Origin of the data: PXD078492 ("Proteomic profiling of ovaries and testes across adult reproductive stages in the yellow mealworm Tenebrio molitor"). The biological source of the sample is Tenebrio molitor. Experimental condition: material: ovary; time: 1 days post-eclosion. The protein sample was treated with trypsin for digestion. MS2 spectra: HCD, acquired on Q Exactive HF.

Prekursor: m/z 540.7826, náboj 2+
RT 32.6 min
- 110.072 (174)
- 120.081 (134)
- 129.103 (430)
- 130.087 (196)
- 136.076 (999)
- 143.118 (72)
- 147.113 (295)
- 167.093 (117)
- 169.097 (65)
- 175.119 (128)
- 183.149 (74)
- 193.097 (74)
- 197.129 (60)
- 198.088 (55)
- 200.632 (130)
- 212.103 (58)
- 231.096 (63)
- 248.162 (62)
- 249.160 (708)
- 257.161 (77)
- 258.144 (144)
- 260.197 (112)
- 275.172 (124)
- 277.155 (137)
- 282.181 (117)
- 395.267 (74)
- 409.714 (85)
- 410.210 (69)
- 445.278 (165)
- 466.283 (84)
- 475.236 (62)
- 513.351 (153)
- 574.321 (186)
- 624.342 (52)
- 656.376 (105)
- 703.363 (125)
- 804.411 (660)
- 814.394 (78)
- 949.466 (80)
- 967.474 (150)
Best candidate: LYTEEGLQK, 99%
Modifications: none
Molecular formula: C48H77N11O17
Theoretical neutral mass: 1079.5499 Da
Precursor error: +0.7 ppm
Matched intensity: 68%
Cleavages seen: 7 of 8
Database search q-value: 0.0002
Protein's organism: Tenebrio molitor
Peak assignments: 129.103 (y1-H2O) | 130.087 (y1-NH3) | 136.076 (immonium Y) | 147.113 (y1) | 231.096 (int TE) | 249.160 (a2) | 257.161 (y2-H2O) | 258.144 (y2-NH3) | 275.172 (y2) | 277.155 (b2) | 445.278 (y4) | 475.236 (y8-H2O(2+)) | 574.321 (y5) | 703.363 (y6) | 804.411 (y7) | 949.466 (y8-H2O) | 967.474 (y8)